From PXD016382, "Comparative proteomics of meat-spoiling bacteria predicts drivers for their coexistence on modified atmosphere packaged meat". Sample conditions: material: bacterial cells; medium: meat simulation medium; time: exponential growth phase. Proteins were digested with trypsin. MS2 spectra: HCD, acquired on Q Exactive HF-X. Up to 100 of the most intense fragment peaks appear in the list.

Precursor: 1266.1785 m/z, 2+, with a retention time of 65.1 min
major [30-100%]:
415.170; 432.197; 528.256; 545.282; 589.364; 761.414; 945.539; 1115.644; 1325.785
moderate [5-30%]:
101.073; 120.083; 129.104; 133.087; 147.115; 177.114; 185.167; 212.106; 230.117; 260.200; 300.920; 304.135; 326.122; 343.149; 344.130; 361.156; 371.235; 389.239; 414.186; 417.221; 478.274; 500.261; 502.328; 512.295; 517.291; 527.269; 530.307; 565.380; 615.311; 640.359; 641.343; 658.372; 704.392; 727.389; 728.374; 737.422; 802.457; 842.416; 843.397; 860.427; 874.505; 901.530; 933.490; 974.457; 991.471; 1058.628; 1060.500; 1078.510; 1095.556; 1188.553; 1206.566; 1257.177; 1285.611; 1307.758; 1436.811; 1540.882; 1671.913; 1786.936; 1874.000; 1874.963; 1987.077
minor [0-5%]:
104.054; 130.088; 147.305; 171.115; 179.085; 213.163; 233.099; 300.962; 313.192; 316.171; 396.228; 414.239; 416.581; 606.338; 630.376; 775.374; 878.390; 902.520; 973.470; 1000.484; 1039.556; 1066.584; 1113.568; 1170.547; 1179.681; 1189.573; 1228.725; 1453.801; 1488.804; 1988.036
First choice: QTMAIISDMSQPLGLAIGN[Deamidated]SLEIK - firm, 99%
Modifications: deamidation on N19; Molecular formula: C109H187N27O37S2; Precursor mass error: +15.9 ppm; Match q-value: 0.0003
Fragment matches: y1 at 147.12; y2 at 260.20; y3 at 389.24; y4 at 502.33; y5 at 589.36; y6 at 704.39; y7 at 761.41; y8 at 874.51; y9 at 945.54; y10 at 1058.63; y11 at 1115.64; y12 at 1228.73; y13 at 1325.79; y15 at 1540.88; y16 at 1671.91; y17 at 1786.94; y18 at 1874.00; y19 at 1987.08; b2 at 230.12; b3 at 361.16; b4 at 432.20; b5 at 545.28; b6 at 658.37; b8 at 860.43; b9 at 991.47; b10 at 1078.51; b11 at 1206.57; y1-18 at 129.10; y1-17 at 130.09; y3-18 at 371.24; y13-18 at 1307.76; y14-17 at 1436.81; b2-18 at 212.11; b3-18 at 343.15; b3-17 at 344.13; b4-18 at 414.19; b4-17 at 415.17; b5-18 at 527.27; b5-17 at 528.26; b6-18 at 640.36; b6-17 at 641.34; b7-18 at 727.39; b7-17 at 728.37; b8-18 at 842.42; b8-17 at 843.40; b9-18 at 973.47; b9-17 at 974.46; b10-18 at 1060.50; b11-18 at 1188.55; b12-18 at 1285.61; a1 at 101.07; a5 at 517.29; a6 at 630.38; parent-18^2+ at 1257.18; internal-LG at 171.12; internal-TM at 233.10; internal-TMA at 304.14; internal-MAI at 316.17; internal-QPLG at 396.23; internal-TMAI at 417.22; internal-PLGLAI at 565.38; immonium M at 104.05